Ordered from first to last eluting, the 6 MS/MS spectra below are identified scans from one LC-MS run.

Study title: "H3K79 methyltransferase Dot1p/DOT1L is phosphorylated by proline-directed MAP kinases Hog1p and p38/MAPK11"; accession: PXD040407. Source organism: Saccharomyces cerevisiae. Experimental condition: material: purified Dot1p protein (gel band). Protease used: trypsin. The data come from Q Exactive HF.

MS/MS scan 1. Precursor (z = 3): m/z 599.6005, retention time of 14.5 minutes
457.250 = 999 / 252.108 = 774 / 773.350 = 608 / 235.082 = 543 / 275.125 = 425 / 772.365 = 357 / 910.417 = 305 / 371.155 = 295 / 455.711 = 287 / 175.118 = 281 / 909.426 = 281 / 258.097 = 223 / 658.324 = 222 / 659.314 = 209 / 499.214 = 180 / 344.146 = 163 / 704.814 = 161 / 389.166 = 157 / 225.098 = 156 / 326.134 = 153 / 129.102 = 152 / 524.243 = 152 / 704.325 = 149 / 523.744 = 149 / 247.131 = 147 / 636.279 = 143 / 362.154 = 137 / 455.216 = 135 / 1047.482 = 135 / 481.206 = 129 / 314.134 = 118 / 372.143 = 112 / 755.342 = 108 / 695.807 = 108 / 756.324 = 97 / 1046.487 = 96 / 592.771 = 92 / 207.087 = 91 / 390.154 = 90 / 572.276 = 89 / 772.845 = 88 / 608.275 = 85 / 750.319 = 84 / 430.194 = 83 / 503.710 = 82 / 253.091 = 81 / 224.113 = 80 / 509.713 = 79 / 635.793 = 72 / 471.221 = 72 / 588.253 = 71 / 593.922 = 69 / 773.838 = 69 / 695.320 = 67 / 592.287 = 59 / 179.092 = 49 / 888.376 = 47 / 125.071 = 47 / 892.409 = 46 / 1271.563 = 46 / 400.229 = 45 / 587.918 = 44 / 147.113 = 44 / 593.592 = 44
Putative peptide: NHHHSHHHNSN[+0.9840]GPQR
Confidence: confident, 98%
Formula: C72H101N33O23 | Mass error: +2.7 ppm | Protein: RNA-binding protein SRO9 (SRO9, P25567) | Residues whose order the peaks leave open: N1-H2, P13-Q14
Marked peaks: y4 (457.250) | b2 (252.108) | y7 (773.350) | b2-NH3 (235.082) | int(HH) (275.125) | y8 (910.417) | b3-H2O (371.155) | y8^2 (455.711) | y1 (175.118) | y6 (659.314) | int(HHHS) (499.214) | int(HHS-H2O) (344.146) | y12^2 (704.814) | b3 (389.166) | int(HS) (225.098) | y9^2 (524.243) | int(HH-CO) (247.131) | y11^2 (636.279) | int(HHS) (362.154) | y9 (1047.482) | b3-NH3 (372.143) | y7-H2O (755.342) | y12-H2O^2 (695.807) | y7-NH3 (756.324) | y10^2 (592.771) | int(HS-H2O) (207.087) | y5 (572.276) | b6 (750.319) | b8-H2O^2 (503.710) | a2 (224.113) | precursor-NH3^3 (593.922) | y8-H2O (892.409) | y11 (1271.563) | y3 (400.229) | precursor-H2O^3 (593.592)

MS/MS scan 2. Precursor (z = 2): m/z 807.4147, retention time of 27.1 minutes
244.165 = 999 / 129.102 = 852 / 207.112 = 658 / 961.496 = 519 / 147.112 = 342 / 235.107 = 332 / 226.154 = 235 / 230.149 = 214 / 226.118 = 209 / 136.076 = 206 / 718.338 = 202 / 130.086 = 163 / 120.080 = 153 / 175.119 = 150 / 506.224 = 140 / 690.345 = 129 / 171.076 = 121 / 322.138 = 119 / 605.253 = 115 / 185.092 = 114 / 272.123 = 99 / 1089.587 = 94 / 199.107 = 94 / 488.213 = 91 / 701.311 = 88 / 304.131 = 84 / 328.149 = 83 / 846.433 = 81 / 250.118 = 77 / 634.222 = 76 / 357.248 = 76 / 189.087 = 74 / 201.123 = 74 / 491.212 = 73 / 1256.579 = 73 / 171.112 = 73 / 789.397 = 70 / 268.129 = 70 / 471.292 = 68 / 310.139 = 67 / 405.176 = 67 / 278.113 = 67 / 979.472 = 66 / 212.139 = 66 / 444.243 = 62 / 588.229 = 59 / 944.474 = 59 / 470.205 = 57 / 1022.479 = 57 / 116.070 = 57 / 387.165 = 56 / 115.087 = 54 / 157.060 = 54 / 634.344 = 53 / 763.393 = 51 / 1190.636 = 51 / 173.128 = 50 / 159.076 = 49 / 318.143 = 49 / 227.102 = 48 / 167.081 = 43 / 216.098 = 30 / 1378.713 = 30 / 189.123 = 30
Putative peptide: SFSTTKPTEYNLPK with an M+1 precursor
Confidence: confident, 99%
Formula: C73H113N17O24 | Protein: Protein HBT1 (HBT1, Q07653) | Residues whose order the peaks leave open: S1-F2, P7-T8
Marked peaks: y2 (244.165) | y1-H2O (129.102) | a2 (207.112) | y8 (961.496) | y1 (147.112) | b2 (235.107) | y2-H2O (226.154) | int(TK) (230.149) | imm. Y (136.076) | int(PTEYNL) (718.338) | y1-NH3 (130.086) | imm. F (120.080) | b5-H2O (506.224) | int(ST-H2O) (171.076) | b3 (322.138) | int(PTEYN) (605.253) | y9 (1089.587) | int(PT) (199.107) | b3-H2O (304.131) | int(PTE) (328.149) | y7-H2O (846.433) | int(YN-CO) (250.118) | y3 (357.248) | int(ST) (189.087) | int(PTEY) (491.212) | b11 (1256.579) | int(PT-CO) (171.112) | y4 (471.292) | int(PTE-H2O) (310.139) | b4-H2O (405.176) | int(YN) (278.113) | b9 (979.472) | int(TK-H2O) (212.139) | y8-NH3 (944.474) | y6 (763.393) | y10 (1190.636) | y12 (1378.713)

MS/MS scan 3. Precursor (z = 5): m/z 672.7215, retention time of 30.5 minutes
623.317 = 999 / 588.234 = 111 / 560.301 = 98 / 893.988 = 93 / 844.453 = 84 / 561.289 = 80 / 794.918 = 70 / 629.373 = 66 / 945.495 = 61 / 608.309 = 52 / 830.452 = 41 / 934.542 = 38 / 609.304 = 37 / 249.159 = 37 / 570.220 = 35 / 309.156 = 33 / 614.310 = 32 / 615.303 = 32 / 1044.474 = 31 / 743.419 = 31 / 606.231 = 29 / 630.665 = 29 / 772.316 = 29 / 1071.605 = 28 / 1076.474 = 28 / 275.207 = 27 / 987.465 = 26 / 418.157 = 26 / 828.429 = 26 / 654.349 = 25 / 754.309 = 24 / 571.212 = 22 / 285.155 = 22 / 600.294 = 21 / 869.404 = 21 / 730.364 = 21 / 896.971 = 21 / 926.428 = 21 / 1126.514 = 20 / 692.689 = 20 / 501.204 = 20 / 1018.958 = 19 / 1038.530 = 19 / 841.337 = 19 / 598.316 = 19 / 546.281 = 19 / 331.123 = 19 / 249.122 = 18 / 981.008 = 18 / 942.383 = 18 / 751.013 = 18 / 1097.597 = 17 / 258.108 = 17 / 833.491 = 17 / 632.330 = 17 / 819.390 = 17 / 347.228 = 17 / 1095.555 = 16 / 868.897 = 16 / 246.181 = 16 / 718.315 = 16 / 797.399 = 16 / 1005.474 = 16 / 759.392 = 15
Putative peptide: STSTNDFSENSLDAPHDQEVIHTSNPFLKK with an M+1 precursor
Confidence: probable, 85%
Close rivals: STSTNDFSEN[+0.9840]SLDAPHDQEVIHTSNPFLKK (unlikely, 5%)
The extra dalton could be deamidation or an isotope peak.
Formula: C144H220N40O53 | Protein: Serine/threonine-protein kinase PTK2/STK2 (PTK2, P47116) | Residues whose order the peaks leave open: S1-D6, F7-E9, S11-L12, D17-I21, S24-L28
Marked peaks (first sequence): b6-H2O (588.234) | y16^2 (945.495) | y8 (934.542) | b6 (606.231) | y16^3 (630.665) | y9 (1071.605) | y2 (275.207) | y14^2 (828.429) | y17^3 (654.349) | y15^2 (896.971) | y18^3 (692.689) | y18^2 (1038.530) | y15^3 (598.316) | y17^2 (981.008) | b3-H2O (258.108) | y7 (833.491) | y21^3 (797.399) | y20^3 (759.392)

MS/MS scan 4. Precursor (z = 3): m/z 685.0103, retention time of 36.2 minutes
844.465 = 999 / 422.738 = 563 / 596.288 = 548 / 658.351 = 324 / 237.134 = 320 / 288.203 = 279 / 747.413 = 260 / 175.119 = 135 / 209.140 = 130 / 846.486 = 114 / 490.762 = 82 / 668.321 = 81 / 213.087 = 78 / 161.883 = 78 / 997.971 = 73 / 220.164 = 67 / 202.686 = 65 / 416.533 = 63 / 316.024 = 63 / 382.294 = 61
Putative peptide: HVMLDPETGLDPPNFTLR with an M+1 precursor
Confidence: probable, 90%
Formula: C91H142N24O28S | Protein: Phospholipid:diacylglycerol acyltransferase (LRO1, P40345) | Residues whose order the peaks leave open: H1-V2, M3-D5, P6-D11, P13-T16
Marked peaks: y7 (844.465) | y7^2 (422.738) | b5 (596.288) | b2 (237.134) | y2 (288.203) | y6 (747.413) | y1 (175.119) | a2 (209.140) | int(DP) (213.087)

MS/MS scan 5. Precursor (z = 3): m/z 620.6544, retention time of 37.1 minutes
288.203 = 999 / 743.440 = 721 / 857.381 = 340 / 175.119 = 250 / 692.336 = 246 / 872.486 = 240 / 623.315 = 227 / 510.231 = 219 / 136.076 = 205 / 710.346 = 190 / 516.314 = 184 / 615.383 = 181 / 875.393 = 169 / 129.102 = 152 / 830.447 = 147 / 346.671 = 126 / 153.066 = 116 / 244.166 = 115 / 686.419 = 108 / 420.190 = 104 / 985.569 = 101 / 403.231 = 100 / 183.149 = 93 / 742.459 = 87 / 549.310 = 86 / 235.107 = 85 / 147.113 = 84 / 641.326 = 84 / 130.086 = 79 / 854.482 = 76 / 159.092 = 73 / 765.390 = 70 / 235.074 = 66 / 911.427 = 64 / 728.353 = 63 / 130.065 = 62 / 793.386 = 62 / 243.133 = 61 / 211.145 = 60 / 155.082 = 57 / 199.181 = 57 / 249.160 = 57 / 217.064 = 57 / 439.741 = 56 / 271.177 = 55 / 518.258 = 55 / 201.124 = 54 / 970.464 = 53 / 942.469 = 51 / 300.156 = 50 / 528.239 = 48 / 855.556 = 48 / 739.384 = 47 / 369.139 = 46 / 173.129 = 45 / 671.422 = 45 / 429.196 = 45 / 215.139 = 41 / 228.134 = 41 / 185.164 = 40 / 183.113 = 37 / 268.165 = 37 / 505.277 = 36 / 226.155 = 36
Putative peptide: [+42.0106]-ERAEISM[+15.9949]LEGAVLDIR
Confidence: probable, 85%
Close rivals: anything else (unlikely, 15%)
Formula: C78H134N22O28S | Mass error: -2.4 ppm | Protein: Glutathione S-transferase class-mu 26 kDa isozyme (P08515) | Residues whose order the peaks leave open: E1-E4
Marked peaks: y2 (288.203) | y7 (743.440) | b7-H2O (857.381) | y1 (175.119) | y8 (872.486) | b5-H2O (623.315) | b4-H2O (510.231) | b6-H2O (710.346) | y4 (516.314) | y5 (615.383) | b7 (875.393) | y6 (686.419) | y9 (985.569) | y3 (403.231) | b5 (641.326) | int(SM[+15.9949]) (235.074) | b6 (728.353) | int(EI) (243.133) | int(SM[+15.9949]-H2O) (217.064) | y2-NH3 (271.177) | int(IS) (201.124) | b8-H2O (970.464) | int(LEG) (300.156) | b4 (528.239) | int(IS-CO) (173.129) | b7-H2O^2 (429.196) | int(EI-CO) (215.139) | int(GAV) (228.134) | int(IS-H2O) (183.113)

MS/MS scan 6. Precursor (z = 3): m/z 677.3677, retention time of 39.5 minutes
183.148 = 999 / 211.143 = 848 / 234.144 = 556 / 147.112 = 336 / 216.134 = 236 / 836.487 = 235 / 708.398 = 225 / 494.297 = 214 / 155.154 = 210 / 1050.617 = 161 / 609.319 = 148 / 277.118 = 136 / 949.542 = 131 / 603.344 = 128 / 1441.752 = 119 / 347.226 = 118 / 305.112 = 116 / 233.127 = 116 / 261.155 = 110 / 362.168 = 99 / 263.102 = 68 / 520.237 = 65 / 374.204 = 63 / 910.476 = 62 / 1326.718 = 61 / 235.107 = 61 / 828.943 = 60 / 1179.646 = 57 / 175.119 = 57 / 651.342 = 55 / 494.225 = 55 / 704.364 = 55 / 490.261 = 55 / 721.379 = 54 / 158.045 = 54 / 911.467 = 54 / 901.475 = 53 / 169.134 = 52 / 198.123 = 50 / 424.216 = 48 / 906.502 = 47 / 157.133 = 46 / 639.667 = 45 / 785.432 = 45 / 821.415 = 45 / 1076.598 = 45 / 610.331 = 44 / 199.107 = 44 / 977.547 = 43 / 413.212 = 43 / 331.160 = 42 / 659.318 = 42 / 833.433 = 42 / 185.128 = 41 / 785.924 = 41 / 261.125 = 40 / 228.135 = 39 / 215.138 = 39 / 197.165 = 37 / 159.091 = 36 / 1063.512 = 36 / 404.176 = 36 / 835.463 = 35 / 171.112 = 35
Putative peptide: [+26.0157]-IAYSKDFETLKVDFLSK
Confidence: probable, 90%
Mass error: +2.0 ppm | Protein: Glutathione S-transferase class-mu 26 kDa isozyme (P08515) | Residues whose order the peaks leave open: I1-A2, T9-L10
Marked peaks: a2 (183.148) | b2 (211.143) | y2 (234.144) | y1 (147.112) | y2-H2O (216.134) | y7 (836.487) | y6 (708.398) | y4 (494.297) | y9 (1050.617) | y5 (609.319) | int(FE) (277.118) | y12 (1441.752) | y3 (347.226) | int(VDF) (362.168) | int(DF) (263.102) | int(KDFE) (520.237) | b3 (374.204) | y15^2 (910.476) | y11 (1326.718) | int(AY) (235.107) | y14^2 (828.943) | y10 (1179.646) | int(YSKD) (494.225) | b6 (704.364) | int(KVDF) (490.261) | y12^2 (721.379) | y15-H2O^2 (901.475) | y13^2 (785.432) | int(SKD) (331.160) | int(TL) (215.138) | b9-H2O (1063.512)